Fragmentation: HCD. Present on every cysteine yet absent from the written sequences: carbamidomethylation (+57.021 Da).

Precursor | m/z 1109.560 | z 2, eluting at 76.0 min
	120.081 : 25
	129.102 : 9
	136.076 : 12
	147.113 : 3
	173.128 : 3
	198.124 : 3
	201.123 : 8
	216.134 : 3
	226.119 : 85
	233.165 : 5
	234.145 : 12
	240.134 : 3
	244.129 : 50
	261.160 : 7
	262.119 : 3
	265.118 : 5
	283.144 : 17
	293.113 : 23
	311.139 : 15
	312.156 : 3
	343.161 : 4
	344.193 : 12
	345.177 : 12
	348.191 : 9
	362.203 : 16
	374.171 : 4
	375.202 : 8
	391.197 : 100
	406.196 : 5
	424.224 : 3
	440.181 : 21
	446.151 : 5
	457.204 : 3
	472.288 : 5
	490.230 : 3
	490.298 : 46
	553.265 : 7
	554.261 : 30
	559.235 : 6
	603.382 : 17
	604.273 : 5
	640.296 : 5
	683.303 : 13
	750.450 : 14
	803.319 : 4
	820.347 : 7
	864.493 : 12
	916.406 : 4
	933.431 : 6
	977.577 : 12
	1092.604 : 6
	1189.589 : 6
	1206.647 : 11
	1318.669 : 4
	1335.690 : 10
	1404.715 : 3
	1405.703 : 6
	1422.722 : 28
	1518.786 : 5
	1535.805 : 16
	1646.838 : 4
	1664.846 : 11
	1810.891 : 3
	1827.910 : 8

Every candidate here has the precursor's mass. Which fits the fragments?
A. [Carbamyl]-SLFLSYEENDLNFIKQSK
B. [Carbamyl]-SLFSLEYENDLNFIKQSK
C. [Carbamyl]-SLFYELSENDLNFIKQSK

Which one? C, [Carbamyl]-SLFYELSENDLNFIKQSK. Matched fragment ions of the b and y series: 14 for A, 14 for B and 19 for C.

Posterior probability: 0.99
Labelled peaks: 147.113 = y1 +K, 234.145 = y2 +S, 362.203 = y3 +Q, 490.298 = y4 +K, 603.382 = y5 +I, 750.450 = y6 +F, 864.493 = y7 +N, 977.577 = y8 +L, 1092.604 = y9 +D, 1206.647 = y10 +N, 1335.690 = y11 +E, 1422.722 = y12 +S, 1535.805 = y13 +L, 1664.846 = y14 +E, 1827.910 = y15 +Y, 244.129 = b2 +[Carbamyl]-SL, 391.197 = b3 +F, 554.261 = b4 +Y, 683.303 = b5 +E, 129.102 = y1-18, 344.193 = y3-18, 345.177 = y3-17, 472.288 = y4-18, 1318.669 = y11-17, 1404.715 = y12-18, 1405.703 = y12-17, 1518.786 = y13-17, 1646.838 = y14-18, 1810.891 = y15-17, 226.119 = b2-18, 216.134 = a2, 173.128 = int LS-28, 201.123 = int LS, 233.165 = int LF-28, 261.160 = int LF, 262.119 = int NF, 265.118 = int YE-28, 283.144 = int FY-28, 293.113 = int YE, 311.139 = int FY, 343.161 = int NDL, 375.202 = int LNF, 406.196 = int YEL, 424.224 = int LFY, 440.181 = int FYE, 446.151 = int SEND, 457.204 = int NDLN, 490.230 = int DLNF, 553.265 = int LFYE, 120.081 = imm F, 136.076 = imm Y